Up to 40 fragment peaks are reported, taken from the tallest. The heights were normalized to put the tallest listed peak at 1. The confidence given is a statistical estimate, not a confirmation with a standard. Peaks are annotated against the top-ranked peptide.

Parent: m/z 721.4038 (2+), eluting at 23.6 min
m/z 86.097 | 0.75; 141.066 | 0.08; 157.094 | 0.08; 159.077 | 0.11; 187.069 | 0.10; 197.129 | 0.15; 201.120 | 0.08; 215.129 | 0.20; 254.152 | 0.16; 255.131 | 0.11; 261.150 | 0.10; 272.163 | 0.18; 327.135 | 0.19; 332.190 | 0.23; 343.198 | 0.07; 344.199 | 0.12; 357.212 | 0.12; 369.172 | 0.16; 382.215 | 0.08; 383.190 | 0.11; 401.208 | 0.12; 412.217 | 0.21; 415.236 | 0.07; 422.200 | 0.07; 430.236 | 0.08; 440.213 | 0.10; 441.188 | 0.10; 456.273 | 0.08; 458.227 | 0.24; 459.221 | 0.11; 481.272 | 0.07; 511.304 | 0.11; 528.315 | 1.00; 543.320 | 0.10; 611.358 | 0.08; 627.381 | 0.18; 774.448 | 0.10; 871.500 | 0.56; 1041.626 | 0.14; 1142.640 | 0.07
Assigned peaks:
261.15	y2
332.19	y3
528.32	y5
627.38	y6
774.45	y7
871.50	y8
1041.63	y10
1142.64	y11
187.07	b2
401.21	b4
458.23	b5
511.30	y5-NH3
383.19	b4-H2O
440.21	b5-H2O
159.08	a2
272.16	a3
197.13	internal VP
344.20	internal PFV
415.24	internal GLPF
611.36	internal PFVPVA
86.10	immonium L/I
First choice: ADITGLPFVPVANK
ID confidence: 0.99
Modified residues: none
Calculated monoisotopic mass: 1440.7977 Da
Cleavages seen: 10 of 13
Species: Apis mellifera
Observed mass: 1440.793 Da
Specificity: one end was not made by the enzyme

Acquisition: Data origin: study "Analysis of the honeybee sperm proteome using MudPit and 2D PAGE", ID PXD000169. This one is from Apis mellifera. Sample conditions: material: sperm; time: adult male, 2-3 weeks after emergence; method: MudPIT, strong cation exchange then C18, Agilent QTOF. The peptides result from digestion with trypsin.